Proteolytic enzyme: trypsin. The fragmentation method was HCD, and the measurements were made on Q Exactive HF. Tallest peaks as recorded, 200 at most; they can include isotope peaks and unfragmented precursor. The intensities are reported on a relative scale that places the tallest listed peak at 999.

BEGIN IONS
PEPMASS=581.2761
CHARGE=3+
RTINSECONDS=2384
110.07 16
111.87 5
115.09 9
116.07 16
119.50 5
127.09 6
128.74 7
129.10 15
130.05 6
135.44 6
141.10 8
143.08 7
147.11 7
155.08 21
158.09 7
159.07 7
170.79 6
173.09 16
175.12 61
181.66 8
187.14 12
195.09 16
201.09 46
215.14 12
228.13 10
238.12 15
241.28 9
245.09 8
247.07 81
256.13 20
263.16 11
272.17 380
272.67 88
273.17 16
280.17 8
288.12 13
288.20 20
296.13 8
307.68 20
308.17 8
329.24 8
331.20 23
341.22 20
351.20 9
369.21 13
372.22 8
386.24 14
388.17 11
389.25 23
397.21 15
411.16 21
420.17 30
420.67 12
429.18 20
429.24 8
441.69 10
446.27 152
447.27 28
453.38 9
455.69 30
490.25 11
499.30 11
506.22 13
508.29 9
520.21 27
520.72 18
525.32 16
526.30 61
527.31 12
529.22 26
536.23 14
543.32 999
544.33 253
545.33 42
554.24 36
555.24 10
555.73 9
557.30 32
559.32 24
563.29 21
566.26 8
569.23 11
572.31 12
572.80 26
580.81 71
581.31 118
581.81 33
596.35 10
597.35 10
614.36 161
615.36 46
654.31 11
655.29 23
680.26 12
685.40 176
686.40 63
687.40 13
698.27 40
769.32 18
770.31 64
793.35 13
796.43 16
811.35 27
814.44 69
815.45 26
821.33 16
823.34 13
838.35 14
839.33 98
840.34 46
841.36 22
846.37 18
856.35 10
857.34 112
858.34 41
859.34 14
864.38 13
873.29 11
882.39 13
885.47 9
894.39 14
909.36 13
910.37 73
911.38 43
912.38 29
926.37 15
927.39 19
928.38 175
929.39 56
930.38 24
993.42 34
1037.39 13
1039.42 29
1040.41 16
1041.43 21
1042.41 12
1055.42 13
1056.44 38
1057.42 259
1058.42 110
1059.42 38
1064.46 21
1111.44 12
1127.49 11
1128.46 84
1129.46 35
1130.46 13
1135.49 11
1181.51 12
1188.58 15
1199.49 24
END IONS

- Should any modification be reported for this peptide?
  Yes. To report: formylation on the N-terminus and oxidation on M2.

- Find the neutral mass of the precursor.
  The value is 1740.806 Da, the product of (m/z − 1.00728) and 3.

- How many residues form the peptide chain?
  It has 17 residues.

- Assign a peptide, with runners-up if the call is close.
  #1 (fo)-AM(ox)IGHTDSAEAAPGTIR (0.90)

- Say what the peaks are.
  y(1)+	175.12
y(2)+	288.20
y(3)+	389.25
y(4)+	446.27
y(5)+	543.32
y(5)++	272.17
y(6)+	614.36
y(6)++	307.68
y(7)+	685.40
y(8)+	814.44
y(9)+	885.47
y(12)+	1188.58
b(2)+	247.07
b(5)+	554.24
b(6)+	655.29
b(7)+	770.31
b(8)+	857.34
b(8)++	429.18
b(9)+	928.38
b(10)+	1057.42
b(10)++	529.22
b(11)+	1128.46
y(1)-NH3+	158.09
y(3)-NH3+	372.22
y(5)-H2O+	525.32
y(5)-NH3+	526.30
y(5)-H2O++	263.16
y(6)-H2O+	596.35
y(8)-H2O+	796.43
b(5)-H2O+	536.23
b(8)-CH4SO+	793.35
b(8)-H2O+	839.33
b(8)-H2O++	420.17
b(9)-CH4SO+	864.38
b(9)-H2O+	910.37
b(9)-H2O++	455.69
b(10)-CH4SO+	993.42
b(10)-H2O+	1039.42
b(10)-H2O++	520.21
b(11)-CH4SO+	1064.46
b(12)-CH4SO+	1135.49
internal-AA-CO	115.09
internal-PG-CO	127.09
internal-AA	143.08
internal-PG	155.08
internal-SA	159.07
internal-AE-CO	173.09
internal-TI-CO	187.14
internal-GH	195.09
internal-AE	201.09
internal-TI	215.14
internal-PGT-H2O	238.12
internal-PGT	256.13
internal-SAE	288.12
internal-GHT	296.13
internal-IGH	308.17
internal-PGTI	369.21
internal-GHTD	411.16
Imm-H	110.07
y(5)++ M+1	272.67
y(5)++ M+2	273.17
b(8)-H2O++ M+1	420.67
y(4)+ M+1	447.27
b(10)-H2O++ M+1	520.72
y(5)-NH3+ M+1	527.31
y(5)+ M+1	544.33
y(5)+ M+2	545.33
b(5)+ M+1	555.24
y(6)+ M+1	615.36
y(7)+ M+1	686.40
y(7)+ M+2	687.40
y(8)+ M+1	815.45
b(8)-H2O+ M+1	840.34
b(8)+ M+1	858.34
b(9)-H2O+ M+1	911.38
b(9)-H2O+ M+2	912.38
b(9)+ M+1	929.39
b(10)+ M+1	1058.42
b(10)+ M+2	1059.42
b(11)+ M+1	1129.46
b(11)+ M+2	1130.46

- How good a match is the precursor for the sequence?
  With a calculated m/z of 581.2773, the error comes to -2.1 ppm.

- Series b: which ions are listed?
  b2, b5, b6, b7, b8, b9, b10 and b11.

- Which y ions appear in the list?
  y1, y2, y3, y4, y5, y6, y7, y8, y9 and y12.

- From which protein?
  Nucleoside diphosphate kinase, mitochondrial (NME4, O00746), residues 122 to 138.